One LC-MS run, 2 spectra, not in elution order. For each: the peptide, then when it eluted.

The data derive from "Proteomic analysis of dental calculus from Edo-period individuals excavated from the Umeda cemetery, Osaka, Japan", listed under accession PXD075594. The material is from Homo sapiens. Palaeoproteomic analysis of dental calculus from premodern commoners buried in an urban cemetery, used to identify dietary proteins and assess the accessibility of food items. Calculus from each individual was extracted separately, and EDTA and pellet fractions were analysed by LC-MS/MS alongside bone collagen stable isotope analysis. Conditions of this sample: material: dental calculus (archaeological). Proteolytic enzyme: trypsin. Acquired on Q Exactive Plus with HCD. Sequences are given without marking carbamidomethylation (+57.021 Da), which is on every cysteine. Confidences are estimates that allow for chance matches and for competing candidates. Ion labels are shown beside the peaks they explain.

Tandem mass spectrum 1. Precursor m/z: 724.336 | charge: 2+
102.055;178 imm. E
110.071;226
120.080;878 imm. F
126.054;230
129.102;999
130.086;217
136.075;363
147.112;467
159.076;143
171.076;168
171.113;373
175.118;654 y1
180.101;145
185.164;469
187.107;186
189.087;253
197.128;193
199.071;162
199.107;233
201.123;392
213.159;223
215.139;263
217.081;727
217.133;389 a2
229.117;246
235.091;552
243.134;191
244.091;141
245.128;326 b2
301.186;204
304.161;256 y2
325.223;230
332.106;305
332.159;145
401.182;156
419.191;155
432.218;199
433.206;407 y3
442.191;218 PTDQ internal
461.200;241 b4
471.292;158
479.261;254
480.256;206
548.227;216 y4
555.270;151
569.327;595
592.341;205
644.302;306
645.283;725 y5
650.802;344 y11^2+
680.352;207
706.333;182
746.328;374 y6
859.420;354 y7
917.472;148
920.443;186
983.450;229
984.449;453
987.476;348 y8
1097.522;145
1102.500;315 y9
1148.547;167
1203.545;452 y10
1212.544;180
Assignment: FPTDQLTPDQ(+0.98)ER (0.95)
Recorded at 62.1 min

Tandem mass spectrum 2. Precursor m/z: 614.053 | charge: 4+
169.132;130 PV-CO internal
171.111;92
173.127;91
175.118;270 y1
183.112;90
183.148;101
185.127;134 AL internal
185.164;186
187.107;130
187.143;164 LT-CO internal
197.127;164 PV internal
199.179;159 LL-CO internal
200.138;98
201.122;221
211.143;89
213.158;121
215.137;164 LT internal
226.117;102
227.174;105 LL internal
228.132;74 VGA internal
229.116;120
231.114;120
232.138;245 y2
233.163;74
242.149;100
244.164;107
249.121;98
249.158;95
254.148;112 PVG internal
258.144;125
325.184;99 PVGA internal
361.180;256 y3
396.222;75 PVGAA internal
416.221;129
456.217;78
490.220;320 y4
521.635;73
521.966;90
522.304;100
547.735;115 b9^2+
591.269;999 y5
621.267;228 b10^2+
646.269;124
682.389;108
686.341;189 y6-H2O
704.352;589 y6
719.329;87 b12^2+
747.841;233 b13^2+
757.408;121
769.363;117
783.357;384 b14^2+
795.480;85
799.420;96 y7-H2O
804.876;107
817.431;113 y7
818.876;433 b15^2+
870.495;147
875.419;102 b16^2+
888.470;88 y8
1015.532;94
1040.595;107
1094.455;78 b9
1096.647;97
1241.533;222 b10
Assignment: KSAYCPYSHFPVGAALLTQ(+0.98)EGR (0.98)
Recorded at 94.7 min